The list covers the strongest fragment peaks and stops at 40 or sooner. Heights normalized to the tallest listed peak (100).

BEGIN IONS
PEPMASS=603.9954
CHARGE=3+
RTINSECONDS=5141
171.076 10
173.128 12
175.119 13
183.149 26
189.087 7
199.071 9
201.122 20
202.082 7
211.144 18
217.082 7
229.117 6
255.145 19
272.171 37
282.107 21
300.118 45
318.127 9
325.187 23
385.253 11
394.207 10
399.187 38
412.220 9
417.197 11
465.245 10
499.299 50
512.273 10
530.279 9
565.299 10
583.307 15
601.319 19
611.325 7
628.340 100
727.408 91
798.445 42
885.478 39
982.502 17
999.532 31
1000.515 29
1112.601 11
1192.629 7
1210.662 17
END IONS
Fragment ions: y1 +R (175.119) | y2 +P (272.171) | y3 +L (385.253) | y4 +N (499.299) | y5 +E (628.340) | y6 +V (727.408) | y7 +A (798.445) | y8 +S (885.478) | y10 +LN (1112.601) | b2 +N(+0.98)T (217.082) | b3 +T (318.127) | b4 +V (417.197) | b5 +L (530.279) | b6 +A (601.319) | y2-NH3 (255.145) | y9-NH3 (982.502) | y11-NH3 (1192.629) | b2-H2O (199.071) | b3-H2O (300.118) | b4-H2O (399.187) | b5-H2O (512.273) | b6-H2O (583.307) | a2 (189.087) | internal TV-CO (173.128) | internal PL-CO (183.149) | internal TV (201.122) | internal NS (202.082) | internal PL (211.144) | internal VE (229.117) | internal PLN (325.187) | internal PLNS (412.220)
Best hit: N(+0.98)TTVLAPLNSAVENLPR
ID confidence: 98%
Alternative assignments: none
Precursor error: +0.6 ppm
Matched intensity: 84%
Backbone bonds with an ion: 14 of 16
Protein's organism: Sordaria macrospora
Neutral mass: 1808.964 Da
Residues whose order the peaks leave open: N1-T2, L8-N9

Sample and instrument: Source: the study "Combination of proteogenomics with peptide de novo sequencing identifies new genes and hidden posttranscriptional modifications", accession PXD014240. Sample source (organism): Sordaria macrospora. Conditions of this sample: strain: R19027 (wild type); genotype: wild type; genome: PRJNA391581; material: mycelium; time: 7 days; medium: BMM liquid medium; method: trypsin digestion, pH 8. Proteolysis: trypsin.